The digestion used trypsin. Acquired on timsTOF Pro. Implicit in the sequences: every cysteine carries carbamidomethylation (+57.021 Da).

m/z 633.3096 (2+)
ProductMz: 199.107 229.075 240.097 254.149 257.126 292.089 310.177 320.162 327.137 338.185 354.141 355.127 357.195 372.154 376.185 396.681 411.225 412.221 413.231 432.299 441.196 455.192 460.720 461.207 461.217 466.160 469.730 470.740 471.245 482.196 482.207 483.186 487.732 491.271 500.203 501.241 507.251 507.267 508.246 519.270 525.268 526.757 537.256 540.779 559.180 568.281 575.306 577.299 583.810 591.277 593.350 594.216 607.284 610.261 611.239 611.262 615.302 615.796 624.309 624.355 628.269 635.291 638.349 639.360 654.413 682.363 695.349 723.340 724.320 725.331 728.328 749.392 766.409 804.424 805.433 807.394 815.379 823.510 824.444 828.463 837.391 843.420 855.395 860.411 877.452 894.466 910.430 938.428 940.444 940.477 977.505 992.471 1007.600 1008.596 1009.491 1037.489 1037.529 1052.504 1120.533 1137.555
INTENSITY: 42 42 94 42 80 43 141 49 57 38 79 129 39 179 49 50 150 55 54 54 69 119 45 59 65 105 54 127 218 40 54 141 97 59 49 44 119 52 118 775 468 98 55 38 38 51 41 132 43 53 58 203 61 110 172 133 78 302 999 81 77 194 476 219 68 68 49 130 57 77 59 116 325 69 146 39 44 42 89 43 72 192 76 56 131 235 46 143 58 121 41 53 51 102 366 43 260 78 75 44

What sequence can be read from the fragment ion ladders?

Precursor m/z 633.3096, charge 2+, neutral mass 1264.605 Da.

y fragments, read from the C-terminus, starting with one water and one proton (19.018):
y2 310.177: +291.159 = a mass that would fit K + Y
y3 411.225: +101.048 = T
y4 525.268: +114.043 = N
y5 638.349: +113.081 = L/I
y6 766.409: +128.060 = Q
y7 894.466: +128.057 = Q
y8 1009.491: +115.025 = D
y9 1137.555: +128.064 = Q
Remainder from the last y ion to MH+: 128.06 = Q

b series from the N-terminal end, starting value H+ (1.007):
b2 257.126: +256.119 = possibly Q + Q
b3 372.154: +115.028 = D
b4 500.203: +128.049 = Q
b5 628.269: +128.066 = Q
b7 855.395: +227.126 = a mass that would fit A + R, or L/I + N, or Q + V
MH+ minus water minus the last b ion: 392.21 = a gap, left open

What the steps support is QQDQQLNT{291.159}; they leave the rest open. Read L as L or I.

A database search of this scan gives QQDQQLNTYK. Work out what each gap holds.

YK accounts for the 291.159 gap (calc. 291.158).
The whole peptide comes to 1264.605 Da, against 1264.605 measured.

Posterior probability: 0.99
Ion assignments: b2-NH3 (240.10); b2 (257.13); y2 (310.18); b3-H2O (354.14); b3-NH3 (355.13); b3 (372.15); y3 (411.23); b4-H2O (482.20); b4-NH3 (483.19); b4 (500.20); y4-H2O (507.25); y4-NH3 (508.25); y4 (525.27); b5-H2O (610.26); b5-NH3 (611.24); prec-H2O^2+ (624.31); b5 (628.27); y5 (638.35); b6-H2O (723.34); b6-NH3 (724.32); y6-NH3 (749.39); y6 (766.41); b7-H2O (837.39); b7 (855.40); y7-NH3 (877.45); y7 (894.47); b8-H2O (938.43); y8-NH3 (992.47); y8 (1009.49); y9-NH3 (1120.53); y9 (1137.56)